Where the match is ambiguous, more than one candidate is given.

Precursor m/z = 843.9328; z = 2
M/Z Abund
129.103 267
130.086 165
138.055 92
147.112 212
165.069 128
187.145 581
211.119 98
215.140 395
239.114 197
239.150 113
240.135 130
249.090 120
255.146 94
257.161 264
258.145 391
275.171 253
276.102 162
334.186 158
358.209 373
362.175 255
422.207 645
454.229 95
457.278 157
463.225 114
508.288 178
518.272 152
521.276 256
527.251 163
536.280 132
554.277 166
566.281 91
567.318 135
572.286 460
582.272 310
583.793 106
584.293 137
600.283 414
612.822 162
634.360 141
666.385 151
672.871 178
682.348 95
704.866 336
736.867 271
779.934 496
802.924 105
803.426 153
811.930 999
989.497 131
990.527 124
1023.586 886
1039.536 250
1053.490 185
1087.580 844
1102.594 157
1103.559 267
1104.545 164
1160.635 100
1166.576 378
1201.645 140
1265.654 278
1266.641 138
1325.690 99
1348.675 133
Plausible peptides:
  TIM(+15.99)THPVQELVM(+15.99)QK [near certain]
Formula: C72H123N19O23S2 | Error: +1.8 ppm | Matched intensity: 77% | Backbone bonds with an ion: 10 of 13 | Protein: Big-1 domain-containing protein (BIY37_00310, A0A1V6M3I7) | Protein's organism: Candidatus Brocadia
Annotation:
| m/z | ion |
|---|---|
| 147.112 | y1 |
| 275.171 | y2 |
| 422.207 | y3 |
| 521.276 | y4 |
| 634.360 | y5 |
| 990.527 | y8 |
| 1087.580 | y9 |
| 612.822 | y10^2 |
| 1325.690 | y11 |
| 736.867 | y12^2 |
| 215.140 | b2 |
| 362.175 | b3 |
| 463.225 | b4 |
| 600.283 | b5 |
| 1053.490 | b9 |
| 527.251 | b9^2 |
| 1166.576 | b10 |
| 583.793 | b10^2 |
| 1265.654 | b11 |
| 129.103 | y1-H2O |
| 130.086 | y1-NH3 |
| 257.161 | y2-H2O |
| 258.145 | y2-NH3 |
| 358.209 | y3-CH4SO |
| 457.278 | y4-CH4SO |
| 1023.586 | y9-CH4SO |
| 1160.635 | y10-CH4SO |
| 704.866 | y12-CH4SO^2 |
| 536.280 | b5-CH4SO |
| 582.272 | b5-H2O |
| 454.229 | b8-NH3^2 |
| 1102.594 | b10-CH4SO |
| 187.145 | a2 |
| 334.186 | a3 |
| 572.286 | a5 |
| 811.930 | precursor-CH4SO^2 |
| 211.119 | int(TH-CO) |
| 239.114 | int(TH) |
| 249.090 | int(M(+15.99)T) |
| 276.102 | int(M(+15.99)Q) |
| 666.385 | int(PVQELV) |
| 584.293 | b10^2 M+1 |

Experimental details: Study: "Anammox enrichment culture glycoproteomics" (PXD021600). The study covers Candidatus Kuenenia stuttgartensis and Candidatus Brocadia sapporoensis. Sample conditions: material: enrichment culture biomass. Proteins were subjected to digestion with trypsin. Fragmentation by HCD; spectra measured on Q Exactive.